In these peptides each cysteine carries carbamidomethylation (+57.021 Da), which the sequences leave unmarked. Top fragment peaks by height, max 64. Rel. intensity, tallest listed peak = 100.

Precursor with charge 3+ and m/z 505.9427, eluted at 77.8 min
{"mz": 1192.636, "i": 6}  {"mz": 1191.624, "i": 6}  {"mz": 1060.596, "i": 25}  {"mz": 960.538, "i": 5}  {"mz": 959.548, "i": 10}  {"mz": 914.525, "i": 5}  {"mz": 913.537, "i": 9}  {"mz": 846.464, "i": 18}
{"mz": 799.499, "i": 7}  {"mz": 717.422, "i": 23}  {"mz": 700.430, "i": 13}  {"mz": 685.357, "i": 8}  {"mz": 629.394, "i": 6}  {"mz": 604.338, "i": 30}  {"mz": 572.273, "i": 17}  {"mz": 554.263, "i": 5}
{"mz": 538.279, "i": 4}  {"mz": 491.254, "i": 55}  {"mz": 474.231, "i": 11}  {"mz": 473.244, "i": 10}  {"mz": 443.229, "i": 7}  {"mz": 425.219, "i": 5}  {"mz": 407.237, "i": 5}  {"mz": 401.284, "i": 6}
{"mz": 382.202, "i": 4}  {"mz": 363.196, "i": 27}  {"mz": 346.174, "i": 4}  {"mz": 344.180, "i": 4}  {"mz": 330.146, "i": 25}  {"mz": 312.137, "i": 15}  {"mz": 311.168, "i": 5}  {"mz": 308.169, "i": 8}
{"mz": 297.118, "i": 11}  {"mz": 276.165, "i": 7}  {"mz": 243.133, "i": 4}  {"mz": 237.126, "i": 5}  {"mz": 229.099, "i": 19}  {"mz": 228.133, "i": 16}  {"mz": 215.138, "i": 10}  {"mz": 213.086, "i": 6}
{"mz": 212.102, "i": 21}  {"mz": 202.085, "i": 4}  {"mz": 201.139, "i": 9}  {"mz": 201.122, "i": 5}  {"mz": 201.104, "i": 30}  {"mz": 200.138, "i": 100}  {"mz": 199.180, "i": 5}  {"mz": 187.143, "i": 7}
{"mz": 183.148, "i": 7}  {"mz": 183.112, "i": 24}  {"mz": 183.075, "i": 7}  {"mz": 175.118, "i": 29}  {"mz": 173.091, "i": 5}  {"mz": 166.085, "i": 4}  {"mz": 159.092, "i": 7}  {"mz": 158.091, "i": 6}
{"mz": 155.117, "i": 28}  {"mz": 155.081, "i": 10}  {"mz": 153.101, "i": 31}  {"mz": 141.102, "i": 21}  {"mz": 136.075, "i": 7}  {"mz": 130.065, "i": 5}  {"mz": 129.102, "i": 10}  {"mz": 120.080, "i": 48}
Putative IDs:
#1 NIPMTLELLQSTR [firm, 99%]
Mods: none | Molecular formula: C65H114N18O21S | Mass error: -4.2 ppm | Explained intensity: 59% | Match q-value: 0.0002 | Protein match: Transcription elongation factor A protein 1 (Tcea1, P10711) | Location: 33-45 | Protein's organism: Mus musculus | Observed mass: 1514.806 Da | Residues whose order the peaks leave open: N1-I2
Matched peaks:
| m/z | ion |
|---|---|
| 158.091 | y1-17 |
| 175.118 | y1 |
| 187.143 | TL-28 internal |
| 200.138 | a2 |
| 201.104 | PM-28 internal |
| 215.138 | TL internal |
| 228.133 | b2 |
| 229.099 | PM internal |
| 237.126 | y4-18^2 |
| 243.133 | LE internal |
| 276.165 | y2 |
| 312.137 | PMT-18 internal |
| 330.146 | PMT internal |
| 344.180 | TLE internal |
| 346.174 | y3-17 |
| 363.196 | y3 |
| 443.229 | IPMT internal |
| 473.244 | y4-18 |
| 474.231 | y4-17 |
| 491.254 | y4 |
| 572.273 | PMTLE internal |
| 604.338 | y5 |
| 685.357 | PMTLEL internal |
| 717.422 | y6 |
| 846.464 | y7 |
| 959.548 | y8 |
| 1060.596 | y9 |
| 1191.624 | y10 |
| 1192.636 | y10 isotope |

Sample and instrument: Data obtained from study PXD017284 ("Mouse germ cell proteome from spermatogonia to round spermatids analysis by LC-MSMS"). This sample is of Mus musculus origin. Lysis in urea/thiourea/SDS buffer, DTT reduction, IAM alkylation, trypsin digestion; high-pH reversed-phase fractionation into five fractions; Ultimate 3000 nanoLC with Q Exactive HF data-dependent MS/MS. Recorded for this sample: material: male germ cells; fraction: fraction 4. The proteins underwent trypsin digestion. Run on Q Exactive HF, fragmented with HCD.